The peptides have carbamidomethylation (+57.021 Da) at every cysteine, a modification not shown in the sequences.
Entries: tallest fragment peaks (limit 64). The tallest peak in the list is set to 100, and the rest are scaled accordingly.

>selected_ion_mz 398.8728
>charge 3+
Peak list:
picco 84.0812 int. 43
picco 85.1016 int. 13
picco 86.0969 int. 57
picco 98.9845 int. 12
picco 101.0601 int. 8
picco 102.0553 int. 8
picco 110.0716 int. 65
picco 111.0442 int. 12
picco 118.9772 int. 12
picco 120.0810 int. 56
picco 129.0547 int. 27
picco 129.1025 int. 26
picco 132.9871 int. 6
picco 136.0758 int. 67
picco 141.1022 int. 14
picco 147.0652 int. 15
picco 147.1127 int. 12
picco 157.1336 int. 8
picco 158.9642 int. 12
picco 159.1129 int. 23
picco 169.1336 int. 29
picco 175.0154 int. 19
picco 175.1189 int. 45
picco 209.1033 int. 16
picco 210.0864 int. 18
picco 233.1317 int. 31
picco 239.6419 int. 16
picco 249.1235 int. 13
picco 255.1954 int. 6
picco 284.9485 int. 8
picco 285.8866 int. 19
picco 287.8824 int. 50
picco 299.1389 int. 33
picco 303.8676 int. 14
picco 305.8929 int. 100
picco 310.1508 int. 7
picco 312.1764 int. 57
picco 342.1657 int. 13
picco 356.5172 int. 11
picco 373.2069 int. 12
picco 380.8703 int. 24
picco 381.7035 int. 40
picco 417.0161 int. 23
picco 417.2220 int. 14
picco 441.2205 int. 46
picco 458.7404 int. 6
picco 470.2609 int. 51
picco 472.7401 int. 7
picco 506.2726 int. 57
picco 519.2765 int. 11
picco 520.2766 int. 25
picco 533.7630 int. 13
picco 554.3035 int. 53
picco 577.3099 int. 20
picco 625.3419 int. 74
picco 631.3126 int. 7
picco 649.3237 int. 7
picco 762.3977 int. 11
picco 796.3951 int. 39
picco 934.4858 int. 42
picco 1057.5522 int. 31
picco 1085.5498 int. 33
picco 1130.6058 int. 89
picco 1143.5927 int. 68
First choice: M(ox)LTAHALEHR
Estimated probability: 99%
Calculated mass: 1193.5975 Da | Mass error: -0.8 ppm | Backbone bonds with an ion: 8 of 9 | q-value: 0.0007 | Protein's organism: Candidatus Nitrosocaldus | Measured neutral mass: 1193.597 Da
Fragment matches:
625.3419: y5
110.0716: imm. H
86.0969: imm. L/I
312.1764: y2
506.2726: b5-CH4SO
554.3035: y4
441.2205: y3
175.1189: y1
934.4858: y8
381.7035: y6++
233.1317: a2
577.3099: b6-CH4SO
417.2220: y7++
762.3977: y6
102.0553: imm. E
310.1508: int(TAH)
458.7404: y8-H2O++

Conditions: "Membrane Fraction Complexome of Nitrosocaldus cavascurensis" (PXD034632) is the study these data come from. This sample is of Candidatus Nitrosocaldus cavascurensis origin. The protease used was trypsin. What were the spectra measured on? Q Exactive HF. These are deconvoluted peaks, so an ion of higher charge, the precursor included, can appear at its 1+ m/z.